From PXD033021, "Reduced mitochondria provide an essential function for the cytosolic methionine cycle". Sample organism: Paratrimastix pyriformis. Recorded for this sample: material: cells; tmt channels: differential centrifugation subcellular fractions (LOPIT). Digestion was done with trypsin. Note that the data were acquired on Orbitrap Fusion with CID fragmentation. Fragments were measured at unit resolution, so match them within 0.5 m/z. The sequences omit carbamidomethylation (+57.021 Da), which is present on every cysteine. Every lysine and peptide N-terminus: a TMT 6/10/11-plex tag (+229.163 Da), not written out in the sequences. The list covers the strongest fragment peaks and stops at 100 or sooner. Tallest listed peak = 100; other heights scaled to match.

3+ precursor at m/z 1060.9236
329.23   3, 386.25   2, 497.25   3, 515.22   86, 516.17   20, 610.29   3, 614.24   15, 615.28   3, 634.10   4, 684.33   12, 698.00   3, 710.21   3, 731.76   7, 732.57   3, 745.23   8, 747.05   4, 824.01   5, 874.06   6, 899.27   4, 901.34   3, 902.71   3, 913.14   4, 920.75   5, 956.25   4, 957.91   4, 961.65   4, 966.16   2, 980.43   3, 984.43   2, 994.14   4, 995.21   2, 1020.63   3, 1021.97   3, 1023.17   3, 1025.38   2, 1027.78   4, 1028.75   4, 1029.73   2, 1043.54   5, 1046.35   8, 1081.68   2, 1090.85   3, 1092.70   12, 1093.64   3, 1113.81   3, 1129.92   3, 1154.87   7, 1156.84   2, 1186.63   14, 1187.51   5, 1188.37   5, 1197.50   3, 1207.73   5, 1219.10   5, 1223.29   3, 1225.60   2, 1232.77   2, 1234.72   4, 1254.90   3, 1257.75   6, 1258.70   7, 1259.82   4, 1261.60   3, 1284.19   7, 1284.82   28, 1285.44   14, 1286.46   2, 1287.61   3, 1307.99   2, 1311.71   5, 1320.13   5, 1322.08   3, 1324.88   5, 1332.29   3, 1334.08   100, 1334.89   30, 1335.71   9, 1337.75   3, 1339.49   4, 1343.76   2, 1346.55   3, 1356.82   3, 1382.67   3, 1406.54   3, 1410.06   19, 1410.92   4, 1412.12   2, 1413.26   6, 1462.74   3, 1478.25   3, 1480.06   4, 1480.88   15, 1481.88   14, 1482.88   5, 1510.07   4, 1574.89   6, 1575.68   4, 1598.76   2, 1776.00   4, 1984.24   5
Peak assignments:
m/z 329.23: b1
m/z 515.22: y5
m/z 516.17: y5 isotope
m/z 614.24: y6
m/z 615.28: y6 isotope
m/z 684.33: b4
m/z 745.23: y7
m/z 1020.63: y9
m/z 1092.70: b8
m/z 1093.64: b8 isotope
m/z 1207.73: b9
m/z 1334.08: b23++
m/z 1410.06: b11
m/z 1480.88: b12
m/z 1481.88: b12 isotope
m/z 1776.00: b15
Sequences that fit:
* VLEIPVLVDTTAPVVSQVAFQMVPGDAR: 0.90
Mods: only the fixed ones | Elemental formula: C141[13C]4H239N34[15N]O42S | Precursor mass error: +0.7 ppm | Cleavages seen: 11 of 27 | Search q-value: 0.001 | Source protein: Uncharacterized protein (PAPYR_1802, A0ABQ8US66) | Protein positions: 7201-7228 | Organism: Paratrimastix pyriformis | Measured neutral mass: 3179.749 Da | Residues whose order the peaks leave open: L2-I4, P5-V8, P13-V15, S16-A19, F20-Q21, P24-R28